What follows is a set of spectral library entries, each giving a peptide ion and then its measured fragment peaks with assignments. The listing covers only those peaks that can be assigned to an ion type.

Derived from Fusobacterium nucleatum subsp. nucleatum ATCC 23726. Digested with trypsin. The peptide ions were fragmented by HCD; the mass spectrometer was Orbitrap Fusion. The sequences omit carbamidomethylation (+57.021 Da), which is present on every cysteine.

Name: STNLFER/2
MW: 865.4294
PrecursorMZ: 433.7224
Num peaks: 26
102.0551 9 imm(E)
112.0871 8 imm(R-NH3)
120.0810 54 imm(F)
158.0928 16 y1-NH3
161.0924 55 a2
171.0768 29 b2-H2O
175.1193 100 y1
189.0875 26 b2
198.0878 7 internal TN-H2O
200.1399 44 internal NL-CO
216.0984 11 internal TN
228.1349 26 internal NL
233.1655 10 internal LF-CO
249.1242 18 internal FE-CO
261.1603 6 internal LF
277.1191 21 internal FE
285.1204 10 b3-H2O
286.1520 9 y2-H2O
287.1359 21 y2-NH3
304.1625 44 y2
375.2037 10 internal NLF
451.2314 83 y3
564.3157 56 y4
661.3325 40 y5-NH3
678.3588 83 y5
762.3801 6 y6-NH3
Reliability: very strong, 99%